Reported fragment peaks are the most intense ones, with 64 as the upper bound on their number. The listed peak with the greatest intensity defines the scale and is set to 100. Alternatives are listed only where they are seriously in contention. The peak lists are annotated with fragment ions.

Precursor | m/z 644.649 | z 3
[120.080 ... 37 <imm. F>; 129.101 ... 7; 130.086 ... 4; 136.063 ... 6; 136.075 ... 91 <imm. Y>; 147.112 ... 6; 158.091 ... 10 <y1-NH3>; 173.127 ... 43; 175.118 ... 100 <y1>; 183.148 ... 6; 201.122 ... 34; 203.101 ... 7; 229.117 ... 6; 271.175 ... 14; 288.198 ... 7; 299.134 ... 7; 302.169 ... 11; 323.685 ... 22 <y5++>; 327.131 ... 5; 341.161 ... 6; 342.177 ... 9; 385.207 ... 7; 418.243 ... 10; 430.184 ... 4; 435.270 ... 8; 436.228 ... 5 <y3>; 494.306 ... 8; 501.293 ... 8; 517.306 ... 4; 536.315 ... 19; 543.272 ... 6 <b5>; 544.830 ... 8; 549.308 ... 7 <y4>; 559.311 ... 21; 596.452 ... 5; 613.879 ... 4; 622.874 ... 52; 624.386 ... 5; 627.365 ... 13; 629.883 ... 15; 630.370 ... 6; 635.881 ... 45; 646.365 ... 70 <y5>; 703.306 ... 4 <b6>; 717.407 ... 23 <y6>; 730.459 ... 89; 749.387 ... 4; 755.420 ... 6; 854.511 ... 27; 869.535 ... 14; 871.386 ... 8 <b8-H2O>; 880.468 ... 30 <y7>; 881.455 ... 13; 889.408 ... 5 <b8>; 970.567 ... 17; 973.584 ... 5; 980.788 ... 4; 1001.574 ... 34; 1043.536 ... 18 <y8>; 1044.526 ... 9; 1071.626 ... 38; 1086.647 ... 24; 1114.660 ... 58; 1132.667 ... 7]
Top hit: ATQELC[+57.0215]SVYYAPINFR [99%]
Modifications: carbamidomethylation on C6
Formula: C87H130N22O26S
Explained intensity: 36%
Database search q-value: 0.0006
Protein match: Fatty acid synthase (fasn-1, P91871)
Species: Caenorhabditis elegans
Order not fixed by the main ion series: A1-L5, S7-V8, N14-F15

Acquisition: The sample was prepared from Caenorhabditis elegans. Experimental condition: material: embryos; treatment: heat stress (26 °C); extract: GFP-Trap immunoprecipitation. Peptides were produced with trypsin as the protease. Acquisition details: instrument Orbitrap Exploris 480, fragmentation HCD.